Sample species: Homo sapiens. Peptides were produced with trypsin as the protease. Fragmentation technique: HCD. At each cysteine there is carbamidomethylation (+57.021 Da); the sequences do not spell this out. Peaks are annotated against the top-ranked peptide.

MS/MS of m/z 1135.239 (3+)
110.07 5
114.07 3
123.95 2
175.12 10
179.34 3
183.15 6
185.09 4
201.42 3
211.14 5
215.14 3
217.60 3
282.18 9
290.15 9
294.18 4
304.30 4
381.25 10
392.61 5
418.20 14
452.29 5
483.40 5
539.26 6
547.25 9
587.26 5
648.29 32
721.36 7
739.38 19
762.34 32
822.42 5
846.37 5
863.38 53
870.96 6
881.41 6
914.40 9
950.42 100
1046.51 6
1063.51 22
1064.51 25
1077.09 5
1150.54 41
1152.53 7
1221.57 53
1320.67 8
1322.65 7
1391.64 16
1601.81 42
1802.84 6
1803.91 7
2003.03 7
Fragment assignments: 950.42 = y8, 863.38 = y7, 1221.57 = y11, 1601.81 = y15, 1150.54 = y10, 762.34 = y6, 648.29 = y5, 1064.51 = y9 13C, 1063.51 = y9, 739.38 = b8, 418.20 = y3, 381.25 = PIAV internal, 175.12 = y1, 547.25 = y4, 290.15 = y2, 282.18 = PIA internal, 721.36 = b8-H2O, 183.15 = PI-CO internal, 539.26 = b6, 846.37 = y7-NH3, 452.29 = LLQP internal, 110.07 = immonium H, 822.42 = b9-H2O, 211.14 = PI internal, 215.14 = LT internal
Assignment: GSGHSLTVTTGM[Oxidation]TTTLLQPIAVASLSTNTEQDR
Est. probability: 90%
Calculated monoisotopic mass: 3402.6937 Da | Share of listed intensity explained: 80% | Taxon: Homo sapiens | Precursor neutral mass: 3402.695 Da